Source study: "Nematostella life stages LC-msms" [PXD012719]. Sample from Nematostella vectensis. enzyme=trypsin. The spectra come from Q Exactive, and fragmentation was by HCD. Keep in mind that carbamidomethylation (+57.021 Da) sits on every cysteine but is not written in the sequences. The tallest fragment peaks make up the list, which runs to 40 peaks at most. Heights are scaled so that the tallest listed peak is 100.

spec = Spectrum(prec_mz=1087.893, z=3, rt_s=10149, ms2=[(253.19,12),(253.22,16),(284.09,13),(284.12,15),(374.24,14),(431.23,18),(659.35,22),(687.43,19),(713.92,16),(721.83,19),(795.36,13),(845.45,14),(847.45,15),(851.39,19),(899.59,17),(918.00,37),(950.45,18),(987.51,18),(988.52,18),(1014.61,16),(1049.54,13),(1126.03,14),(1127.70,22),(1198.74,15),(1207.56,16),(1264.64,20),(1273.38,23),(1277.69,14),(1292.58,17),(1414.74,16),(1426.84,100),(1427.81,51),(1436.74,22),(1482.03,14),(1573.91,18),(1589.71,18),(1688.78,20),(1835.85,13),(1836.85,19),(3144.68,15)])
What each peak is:
| m/z | ion |
|---|---|
| 374.24 | y4 |
| 687.43 | y7 |
| 713.92 | y14(2+) |
| 721.83 | b13(2+) |
| 795.36 | b14(2+) |
| 899.59 | y9 |
| 1014.61 | y10 |
| 1127.70 | y11 |
| 1198.74 | y12 |
| 1426.84 | y14 |
| 1573.91 | y15 |
| 1589.71 | b14 |
| 1688.78 | b15 |
| 1835.85 | b16 |
| 1836.85 | b16 13C |
Peptide call: VNLIGEHTDYNEGFVFPMALDLVTVIVGAK 90%
Formula: C150H233N35O44S
Explained intensity: 42%
Backbone bonds with an ion: 10 of 29
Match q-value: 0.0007
Protein match: Galactokinase (NEMVEDRAFT_v1g124869, A7SNG6)
Residues: 31-60
Taxon: Nematostella vectensis
Order not fixed by the main ion series: V1-G13, P17-M18, L22-V23, T24-I26, V27-K30